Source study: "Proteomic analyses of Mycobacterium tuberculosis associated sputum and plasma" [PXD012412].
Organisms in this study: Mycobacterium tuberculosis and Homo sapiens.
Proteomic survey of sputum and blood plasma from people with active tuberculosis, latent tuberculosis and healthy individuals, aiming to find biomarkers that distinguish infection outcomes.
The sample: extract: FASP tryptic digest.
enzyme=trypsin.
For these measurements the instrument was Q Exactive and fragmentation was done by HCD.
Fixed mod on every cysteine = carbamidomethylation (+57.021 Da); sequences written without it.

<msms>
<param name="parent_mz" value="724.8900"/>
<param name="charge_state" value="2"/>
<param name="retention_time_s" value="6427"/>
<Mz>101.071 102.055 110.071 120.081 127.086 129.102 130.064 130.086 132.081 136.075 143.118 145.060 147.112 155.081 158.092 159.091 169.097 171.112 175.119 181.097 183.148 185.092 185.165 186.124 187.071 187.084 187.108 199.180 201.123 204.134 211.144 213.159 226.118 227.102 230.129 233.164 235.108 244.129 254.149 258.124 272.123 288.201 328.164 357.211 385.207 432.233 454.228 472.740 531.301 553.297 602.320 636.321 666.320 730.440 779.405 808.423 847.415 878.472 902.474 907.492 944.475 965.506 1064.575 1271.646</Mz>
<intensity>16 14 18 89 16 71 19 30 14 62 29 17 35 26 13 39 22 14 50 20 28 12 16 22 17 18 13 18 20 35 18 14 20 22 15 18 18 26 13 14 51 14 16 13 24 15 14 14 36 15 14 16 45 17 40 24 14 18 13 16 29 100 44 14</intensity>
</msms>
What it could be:
  N[Deamidated]GVLVSVLGTTTMR	98%
PTMs: deamidation on N1
Share of listed intensity explained: 28%
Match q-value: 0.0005
Protein: Mucin-5B (MUC5B, Q9HC84)
Residues: 5174-5187
Taxon: Homo sapiens
Observed mass: 1447.765 Da
Assignments:
ion	m/z
y1	175.119
y6	666.320
y7	779.405
y8	878.472
y9	965.506
y10	1064.575
b3	272.123
b4	385.207
y1-NH3	158.092
b6-H2O	553.297
a2	145.060
a3	244.129
a4	357.211